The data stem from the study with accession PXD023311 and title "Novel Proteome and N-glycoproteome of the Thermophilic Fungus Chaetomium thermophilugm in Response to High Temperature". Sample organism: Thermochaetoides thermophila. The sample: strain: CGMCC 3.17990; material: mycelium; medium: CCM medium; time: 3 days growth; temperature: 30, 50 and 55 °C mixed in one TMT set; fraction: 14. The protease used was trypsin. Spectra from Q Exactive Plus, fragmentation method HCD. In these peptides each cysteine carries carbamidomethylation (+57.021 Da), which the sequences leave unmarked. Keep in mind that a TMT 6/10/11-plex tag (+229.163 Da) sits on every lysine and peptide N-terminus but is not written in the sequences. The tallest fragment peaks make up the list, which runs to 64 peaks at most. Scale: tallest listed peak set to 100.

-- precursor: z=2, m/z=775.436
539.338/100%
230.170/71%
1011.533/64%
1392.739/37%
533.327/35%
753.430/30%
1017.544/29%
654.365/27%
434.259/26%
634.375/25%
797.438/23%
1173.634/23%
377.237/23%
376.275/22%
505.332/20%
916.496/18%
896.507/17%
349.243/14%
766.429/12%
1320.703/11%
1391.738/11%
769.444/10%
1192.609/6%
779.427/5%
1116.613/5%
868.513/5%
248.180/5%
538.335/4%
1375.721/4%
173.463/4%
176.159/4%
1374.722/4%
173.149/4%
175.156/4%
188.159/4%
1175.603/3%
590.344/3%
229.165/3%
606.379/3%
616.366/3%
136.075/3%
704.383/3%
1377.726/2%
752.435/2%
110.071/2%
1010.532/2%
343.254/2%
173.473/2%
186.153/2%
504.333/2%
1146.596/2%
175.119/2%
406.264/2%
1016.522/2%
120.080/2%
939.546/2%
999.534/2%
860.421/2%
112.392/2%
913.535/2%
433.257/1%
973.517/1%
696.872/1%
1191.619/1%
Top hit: FGVTYVDYK, secure
Mods: only the fixed ones | Explained intensity: 81% | Bonds covered: 8 of 8 | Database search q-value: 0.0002 | Protein: beta-glucosidase (CTHT_0070390, G0SHK8) | Residues: 443-451 | Measured neutral mass: 1548.857 Da | Residues whose order the peaks leave open: none
Identified fragments:
- y1, 376.275
- y2, 539.338
- y3, 654.365
- y4, 753.430
- y5, 916.496
- y6, 1017.544
- y7, 1116.613
- y8, 1173.634
- b1, 377.237
- b2, 434.259
- b3, 533.327
- b4, 634.375
- b5, 797.438
- b6, 896.507
- b7, 1011.533
- y6-H2O, 999.534
- b4-H2O, 616.366
- b5-H2O, 779.427
- a1, 349.243
- a2, 406.264
- a3, 505.332
- a4, 606.379
- a5, 769.444
- a6, 868.513
- p-H2O 2+, 766.429
- F immonium, 120.080
- Y immonium, 136.075
- tag ion, 230.170